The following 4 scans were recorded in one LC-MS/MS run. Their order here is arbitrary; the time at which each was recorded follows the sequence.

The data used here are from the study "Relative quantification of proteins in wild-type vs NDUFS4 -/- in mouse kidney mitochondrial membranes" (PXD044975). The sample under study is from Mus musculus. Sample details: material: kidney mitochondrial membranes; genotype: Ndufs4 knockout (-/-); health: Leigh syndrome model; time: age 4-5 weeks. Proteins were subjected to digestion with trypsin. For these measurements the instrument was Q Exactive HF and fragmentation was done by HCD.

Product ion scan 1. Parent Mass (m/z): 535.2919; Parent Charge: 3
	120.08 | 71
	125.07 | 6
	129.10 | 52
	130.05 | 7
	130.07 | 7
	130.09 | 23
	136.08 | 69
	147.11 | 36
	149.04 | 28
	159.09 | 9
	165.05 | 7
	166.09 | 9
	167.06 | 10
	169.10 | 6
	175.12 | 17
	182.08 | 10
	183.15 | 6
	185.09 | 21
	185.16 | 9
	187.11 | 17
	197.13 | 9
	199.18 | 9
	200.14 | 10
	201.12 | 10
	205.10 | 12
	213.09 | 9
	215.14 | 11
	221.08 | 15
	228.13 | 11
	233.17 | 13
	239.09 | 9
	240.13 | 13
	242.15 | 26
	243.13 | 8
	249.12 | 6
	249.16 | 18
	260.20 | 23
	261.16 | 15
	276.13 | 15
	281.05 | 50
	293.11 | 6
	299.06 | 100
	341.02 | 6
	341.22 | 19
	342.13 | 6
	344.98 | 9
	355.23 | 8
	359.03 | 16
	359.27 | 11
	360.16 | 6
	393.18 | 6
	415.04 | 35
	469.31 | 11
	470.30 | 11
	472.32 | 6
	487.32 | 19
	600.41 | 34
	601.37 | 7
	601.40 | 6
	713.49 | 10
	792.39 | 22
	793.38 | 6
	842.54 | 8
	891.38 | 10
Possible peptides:
* DPEKYEELLQVIK	near certain, 99%
Fragment ions:
- 129.10: y1-H2O
- 130.09: y1-NH3
- 136.08: Imm-Y
- 147.11: y1
- 185.09: a2
- 213.09: b2
- 260.20: y2
- 341.22: int(LQV)
- 342.13: b3
- 355.23: int(LLQ)
- 469.31: y4-H2O
- 470.30: y4-NH3
- 487.32: y4
- 600.41: y5
- 713.49: y6
- 842.54: y7
- 891.38: b7
Eluted at 51.0 min

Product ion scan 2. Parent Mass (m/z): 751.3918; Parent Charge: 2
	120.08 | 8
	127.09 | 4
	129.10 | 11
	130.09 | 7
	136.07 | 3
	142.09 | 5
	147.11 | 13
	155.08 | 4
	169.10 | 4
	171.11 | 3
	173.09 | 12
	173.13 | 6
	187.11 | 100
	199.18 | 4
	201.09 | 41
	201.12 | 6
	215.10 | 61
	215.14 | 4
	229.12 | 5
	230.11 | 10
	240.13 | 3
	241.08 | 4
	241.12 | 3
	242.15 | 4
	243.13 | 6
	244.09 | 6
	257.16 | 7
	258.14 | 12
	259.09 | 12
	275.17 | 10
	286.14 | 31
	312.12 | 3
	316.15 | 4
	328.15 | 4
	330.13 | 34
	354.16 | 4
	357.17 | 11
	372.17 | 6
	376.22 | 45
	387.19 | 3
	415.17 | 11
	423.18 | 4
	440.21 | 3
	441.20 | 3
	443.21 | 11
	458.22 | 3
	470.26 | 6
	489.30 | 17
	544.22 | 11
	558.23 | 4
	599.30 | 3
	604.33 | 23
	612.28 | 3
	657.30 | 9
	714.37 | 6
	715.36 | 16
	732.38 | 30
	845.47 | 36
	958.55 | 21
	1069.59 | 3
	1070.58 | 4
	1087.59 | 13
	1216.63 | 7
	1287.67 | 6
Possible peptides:
* DVAEELIQDITQK	near certain, 99%
Fragment ions:
- 129.10: y1-H2O
- 130.09: y1-NH3
- 147.11: y1
- 171.11: int(VA)
- 173.09: int(AE-CO)
- 187.11: a2
- 201.09: int(AE)
- 201.12: int(DI-CO)
- 215.10: b2
- 215.14: int(IT)
- 229.12: int(DI)
- 230.11: int(TQ)
- 241.08: int(EE-H2O)
- 242.15: int(IQ)
- 243.13: int(EL)
- 244.09: int(QD)
- 257.16: y2-H2O
- 258.14: a3
- 259.09: int(EE)
- 275.17: y2
- 286.14: b3
- 312.12: int(AEE-H2O)
- 330.13: int(AEE)
- 354.16: int(EEL-H2O)
- 357.17: int(IQD)
- 372.17: int(EEL)
- 376.22: y3
- 387.19: a4
- 415.17: b4
- 443.21: int(AEEL)
- 458.22: int(QDIT)
- 470.26: int(LIQD)
- 489.30: y4
- 544.22: b5
- 604.33: y5
- 657.30: b6
- 714.37: y6-H2O
- 715.36: y6-NH3
- 732.38: y6
- 845.47: y7
- 958.55: y8
- 1087.59: y9
- 1216.63: y10
- 1287.67: y11
Eluted at 63.0 min

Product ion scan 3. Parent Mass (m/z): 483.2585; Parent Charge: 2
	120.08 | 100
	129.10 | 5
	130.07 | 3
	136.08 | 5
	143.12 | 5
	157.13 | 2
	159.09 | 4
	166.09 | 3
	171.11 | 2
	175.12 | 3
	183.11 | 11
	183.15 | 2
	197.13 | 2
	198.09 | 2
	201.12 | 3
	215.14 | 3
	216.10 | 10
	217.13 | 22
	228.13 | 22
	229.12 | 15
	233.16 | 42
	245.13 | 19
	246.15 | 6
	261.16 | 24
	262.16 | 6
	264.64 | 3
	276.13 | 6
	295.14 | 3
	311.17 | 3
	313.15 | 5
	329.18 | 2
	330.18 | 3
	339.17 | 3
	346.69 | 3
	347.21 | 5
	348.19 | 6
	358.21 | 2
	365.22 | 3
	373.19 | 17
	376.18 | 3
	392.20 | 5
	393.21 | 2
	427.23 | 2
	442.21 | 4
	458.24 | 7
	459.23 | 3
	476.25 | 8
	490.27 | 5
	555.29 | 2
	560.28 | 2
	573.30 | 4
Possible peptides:
* FLSQPFQV	near certain, 98%
Fragment ions:
- 120.08: Imm-F
- 183.11: int(LS-H2O)
- 198.09: int(SQ-H2O)
- 201.12: int(LS)
- 216.10: int(SQ)
- 217.13: int(PF-CO)
- 228.13: y2-H2O
- 229.12: y2-NH3
- 233.16: a2
- 245.13: int(PF)
- 246.15: y2
- 261.16: b2
- 276.13: int(FQ)
- 311.17: int(LSQ-H2O)
- 329.18: int(LSQ)
- 330.18: b3-H2O
- 348.19: b3
- 373.19: int(QPF)
- 376.18: y3-NH3
- 393.21: y3
- 458.24: b4-H2O
- 476.25: b4
- 490.27: y4
- 555.29: b5-H2O
- 573.30: b5
Eluted at 52.2 min

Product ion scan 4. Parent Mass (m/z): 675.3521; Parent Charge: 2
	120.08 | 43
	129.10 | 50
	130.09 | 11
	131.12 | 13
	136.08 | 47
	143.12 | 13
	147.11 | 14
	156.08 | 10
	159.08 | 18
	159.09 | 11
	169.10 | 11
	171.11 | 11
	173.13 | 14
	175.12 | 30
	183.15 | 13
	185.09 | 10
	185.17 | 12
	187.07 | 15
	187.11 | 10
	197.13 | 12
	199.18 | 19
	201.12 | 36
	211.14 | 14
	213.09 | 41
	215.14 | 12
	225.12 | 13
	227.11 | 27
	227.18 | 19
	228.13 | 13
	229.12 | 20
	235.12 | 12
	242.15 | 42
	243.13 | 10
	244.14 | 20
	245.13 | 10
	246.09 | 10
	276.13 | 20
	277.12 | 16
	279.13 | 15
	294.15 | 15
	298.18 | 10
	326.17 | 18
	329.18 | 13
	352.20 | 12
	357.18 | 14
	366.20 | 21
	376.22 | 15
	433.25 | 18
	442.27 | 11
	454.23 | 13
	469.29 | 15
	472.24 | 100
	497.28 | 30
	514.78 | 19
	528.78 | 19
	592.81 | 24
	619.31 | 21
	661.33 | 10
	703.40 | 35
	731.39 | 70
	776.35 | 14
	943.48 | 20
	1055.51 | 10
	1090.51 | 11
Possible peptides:
* SRPGVPHPDIQF	near certain, 99%
Fragment ions:
- 120.08: Imm-F
- 227.11: b2-NH3
- 244.14: b2
- 276.13: y2-H2O
- 277.12: y2-NH3
- 294.15: y2
- 326.17: int(PDI)
- 357.18: int(DIQ)
- 366.20: b7++
- 454.23: int(PDIQ)
- 469.29: a5
- 472.24: b9++
- 497.28: b5
- 528.78: b10++
- 592.81: b11++
- 619.31: y5
- 703.40: a7
- 731.39: b7
- 943.48: b9
Eluted at 37.5 min